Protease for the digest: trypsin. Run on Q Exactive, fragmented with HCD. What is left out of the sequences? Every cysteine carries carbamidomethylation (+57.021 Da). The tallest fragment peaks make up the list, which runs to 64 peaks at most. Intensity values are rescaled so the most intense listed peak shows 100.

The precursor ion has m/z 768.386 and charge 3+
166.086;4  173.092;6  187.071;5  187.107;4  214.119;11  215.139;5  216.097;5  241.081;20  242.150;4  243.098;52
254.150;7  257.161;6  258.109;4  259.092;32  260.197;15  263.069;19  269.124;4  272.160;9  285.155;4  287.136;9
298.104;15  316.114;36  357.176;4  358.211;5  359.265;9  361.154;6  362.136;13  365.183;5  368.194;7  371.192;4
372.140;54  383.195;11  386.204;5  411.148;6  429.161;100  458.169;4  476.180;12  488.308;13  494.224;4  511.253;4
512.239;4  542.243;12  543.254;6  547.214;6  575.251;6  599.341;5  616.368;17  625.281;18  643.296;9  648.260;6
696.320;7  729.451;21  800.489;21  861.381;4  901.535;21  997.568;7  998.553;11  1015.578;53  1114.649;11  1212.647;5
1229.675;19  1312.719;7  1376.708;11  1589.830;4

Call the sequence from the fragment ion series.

The precursor, m/z 768.386 with charge state 3+, has neutral mass 2302.136 Da.

y ladder, read from the C-terminal end, beginning with water plus a proton (19.018):
y2 260.197: +241.179 = tentatively K + L/I, order unknown
y3 359.265: +99.068 = V
y4 488.308: +129.043 = E
y5 616.368: +128.060 = Q
y6 729.451: +113.083 = L/I
y7 800.489: +71.038 = A
y8 901.535: +101.046 = T
y9 1015.578: +114.043 = N
y10 1114.649: +99.071 = V
y11 1229.675: +115.026 = D
y12 1376.708: +147.033 = M(+15.99)
y? 1589.830: +213.122 = tentatively G + R, or N + V, order unknown
From the last y ion up to MH+: 713.31 = a gap, not read here

For the b series, read from the N-terminus and start from a proton (1.007):
b2 243.098: +242.091 = tentatively N + Q, order unknown
b3 372.140: +129.042 = E
b4 429.161: +57.021 = G
b5 542.243: +113.082 = L/I
b6 643.296: +101.053 = T

Across the two ladders, b 643.296 to the complement of y 1589.830: 71.02 = A

Together the steps give (242.091 Da)EGLTA(213.122 Da)M[Oxidation]DVNTALQEV(241.179 Da), with each open stretch written as its mass. L = Leu or Ile.

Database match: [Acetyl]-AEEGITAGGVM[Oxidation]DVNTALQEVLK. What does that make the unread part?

[Acetyl]-AE accounts for the 242.091 gap (calc. 242.090).
GGV accounts for the 213.122 gap (calc. 213.111).
LK accounts for the 241.179 gap (calc. 241.179).
Total: 2302.136 Da calculated, 2302.136 Da from the precursor.

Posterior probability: 99%
Ions assigned: 173.092 [int TA], 187.071 [int EG], 214.119 [int VN], 215.139 [int IT], 216.097 [int NT], 241.081 [int EE-H2O], 242.150 [int LQ], 243.098 [b2], 254.150 [int GIT-H2O], 258.109 [int QE], 259.092 [int EE], 260.197 [y2], 263.069 [int M[Oxidation]D], 269.124 [int NTA-H2O], 272.160 [int GIT], 285.155 [int AGGV], 287.136 [int NTA], 298.104 [int EEG-H2O], 316.114 [int EEG], 357.176 [int QEV], 359.265 [y3], 361.154 [int GGVM[Oxidation]], 362.136 [int VM[Oxidation]D], 371.192 [int LQE], 372.140 [b3], 386.204 [int VNTA], 411.148 [b4-H2O], 429.161 [b4], 476.180 [int M[Oxidation]DVN], 488.308 [y4], 542.243 [b5], 599.341 [y5-NH3], 616.368 [y5], 625.281 [b6-H2O], 643.296 [b6], 696.320 [b7-H2O], 729.451 [y6], 800.489 [y7], 901.535 [y8], 997.568 [y9-H2O], 998.553 [y9-NH3], 1015.578 [y9], 1114.649 [y10], 1212.647 [y11-NH3], 1229.675 [y11], 1312.719 [y12-CH4SO], 1376.708 [y12], 1589.830 [y15]